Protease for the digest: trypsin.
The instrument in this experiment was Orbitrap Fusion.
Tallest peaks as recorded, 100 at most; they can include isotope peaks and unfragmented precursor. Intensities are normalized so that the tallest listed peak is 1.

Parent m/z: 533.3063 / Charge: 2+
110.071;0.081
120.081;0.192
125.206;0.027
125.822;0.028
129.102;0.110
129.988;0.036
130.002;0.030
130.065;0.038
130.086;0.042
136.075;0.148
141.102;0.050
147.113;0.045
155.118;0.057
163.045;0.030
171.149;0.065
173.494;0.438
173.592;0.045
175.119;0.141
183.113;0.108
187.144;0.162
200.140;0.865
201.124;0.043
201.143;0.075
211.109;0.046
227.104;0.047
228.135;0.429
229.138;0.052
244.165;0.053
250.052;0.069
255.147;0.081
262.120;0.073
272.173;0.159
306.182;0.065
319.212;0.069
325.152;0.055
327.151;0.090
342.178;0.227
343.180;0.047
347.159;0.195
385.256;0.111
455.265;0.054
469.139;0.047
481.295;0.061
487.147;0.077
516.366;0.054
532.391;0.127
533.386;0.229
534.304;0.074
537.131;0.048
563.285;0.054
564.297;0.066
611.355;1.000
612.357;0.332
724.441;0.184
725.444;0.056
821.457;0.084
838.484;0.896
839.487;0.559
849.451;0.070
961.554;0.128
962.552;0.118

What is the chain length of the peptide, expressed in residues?
9 residues in total.

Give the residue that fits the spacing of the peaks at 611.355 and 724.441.
Difference 113.086, in line with leucine or isoleucine (L/I) (residue mass 113.084).

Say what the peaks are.
175.119 [y1 +R], 272.173 [y2 +P], 385.256 [y3 +I], 611.355 [y5 +PE], 306.182 [y5(2+)], 724.441 [y6 +L], 838.484 [y7 +N], 228.135 [b2 +NI], 342.178 [b3 +N], 455.265 [b4 +L], 255.147 [y2-NH3], 821.457 [y7-NH3], 211.109 [b2-NH3], 325.152 [b3-NH3], 200.140 [a2], 227.104 [internal PE], 201.143 [a2+i], 229.138 [b2+i], 343.180 [b3+i], 612.357 [y5+i], 725.444 [y6+i], 839.487 [y7+i]

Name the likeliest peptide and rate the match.
NINLPEIPR (99%)

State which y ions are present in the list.
y1, y2, y3, y5, y6 and y7.